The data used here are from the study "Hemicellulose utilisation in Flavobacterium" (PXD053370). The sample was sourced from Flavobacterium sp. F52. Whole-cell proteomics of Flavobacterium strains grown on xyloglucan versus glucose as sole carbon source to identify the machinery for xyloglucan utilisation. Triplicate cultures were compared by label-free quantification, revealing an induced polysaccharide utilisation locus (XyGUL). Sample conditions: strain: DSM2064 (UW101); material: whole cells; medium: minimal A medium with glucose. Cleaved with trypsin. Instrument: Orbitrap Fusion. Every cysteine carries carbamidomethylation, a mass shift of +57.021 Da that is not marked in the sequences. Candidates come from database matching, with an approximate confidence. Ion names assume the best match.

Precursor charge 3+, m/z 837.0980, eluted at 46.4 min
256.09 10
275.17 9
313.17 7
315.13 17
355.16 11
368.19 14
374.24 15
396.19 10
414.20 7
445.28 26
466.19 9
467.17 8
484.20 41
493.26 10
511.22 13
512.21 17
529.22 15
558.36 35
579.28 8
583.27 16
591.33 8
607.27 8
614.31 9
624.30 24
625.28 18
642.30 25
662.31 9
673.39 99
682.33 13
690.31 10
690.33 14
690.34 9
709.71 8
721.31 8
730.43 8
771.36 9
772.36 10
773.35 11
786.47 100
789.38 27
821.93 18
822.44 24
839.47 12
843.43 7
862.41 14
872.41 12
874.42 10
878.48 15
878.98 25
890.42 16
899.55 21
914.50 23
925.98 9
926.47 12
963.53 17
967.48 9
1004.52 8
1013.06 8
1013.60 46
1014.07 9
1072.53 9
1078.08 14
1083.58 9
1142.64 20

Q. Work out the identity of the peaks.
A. 275.17: y2, 374.24: y3, 445.28: y4, 558.36: y5, 673.39: y6, 786.47: y7, 899.55: y8, 1013.60: y9, 1142.64: y10, 315.13: b3, 414.20: b4, 529.22: b5, 642.30: b6, 789.38: b7, 890.42: b8, 925.98: y16-NH3++, 396.19: b4-H2O, 511.22: b5-H2O, 624.30: b6-H2O, 625.28: b6-NH3, 771.36: b7-H2O, 872.41: b8-H2O, 1072.53: b10-H2O, 614.31: a6

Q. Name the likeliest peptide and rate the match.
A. EANVDLFTLSNYENLLDLAVQK
Reliability: 0.99

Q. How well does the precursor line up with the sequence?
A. The mass error is -1.0 ppm, as the calculated m/z is 837.0989.

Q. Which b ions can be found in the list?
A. b3, b4, b5, b6, b7 and b8.

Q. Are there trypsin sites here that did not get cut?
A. None.